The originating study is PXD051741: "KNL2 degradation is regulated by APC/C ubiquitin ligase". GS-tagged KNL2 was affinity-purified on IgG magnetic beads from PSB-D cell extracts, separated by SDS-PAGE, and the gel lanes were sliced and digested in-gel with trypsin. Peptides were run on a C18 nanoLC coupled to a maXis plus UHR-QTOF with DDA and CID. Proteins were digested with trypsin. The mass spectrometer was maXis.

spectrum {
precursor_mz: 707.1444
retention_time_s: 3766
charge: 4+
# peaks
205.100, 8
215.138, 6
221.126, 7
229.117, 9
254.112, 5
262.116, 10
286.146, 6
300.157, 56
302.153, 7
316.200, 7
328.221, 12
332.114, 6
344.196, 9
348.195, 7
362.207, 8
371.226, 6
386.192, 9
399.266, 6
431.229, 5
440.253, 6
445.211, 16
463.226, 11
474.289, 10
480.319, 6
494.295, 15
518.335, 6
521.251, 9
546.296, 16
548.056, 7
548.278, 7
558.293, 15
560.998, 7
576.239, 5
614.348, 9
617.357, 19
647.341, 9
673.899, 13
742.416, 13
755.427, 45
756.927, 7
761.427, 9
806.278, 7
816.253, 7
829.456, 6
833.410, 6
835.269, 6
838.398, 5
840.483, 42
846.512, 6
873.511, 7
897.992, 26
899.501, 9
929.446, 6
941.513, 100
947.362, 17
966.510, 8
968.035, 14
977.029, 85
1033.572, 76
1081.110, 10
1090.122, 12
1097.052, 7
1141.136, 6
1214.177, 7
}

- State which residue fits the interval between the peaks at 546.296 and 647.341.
  The distance between the peaks is 101.045, which fits the residue mass of threonine (T), 101.048.

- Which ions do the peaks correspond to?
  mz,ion
941.513,y16²⁺
977.029,y17²⁺
1033.572,y18²⁺
300.157,b3
755.427,y12²⁺
840.483,y14²⁺
897.992,y15²⁺
617.357,y10²⁺
546.296,b5
968.035,y17-H2O²⁺
742.416,b7-H2O
673.899,y11²⁺
328.221,int. TLL
1090.122,y19²⁺
1081.110,y19-H2O²⁺
344.196,int. FTL-H2O
647.341,b6
229.117,int. LD
362.207,int. FTL
1214.177,y21²⁺
873.511,b8
348.195,int. VFT
286.146,y2-H2O
215.138,int. TL

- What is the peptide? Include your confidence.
  ALDVFTLLASDGIYITLRGFLNKER - 0.99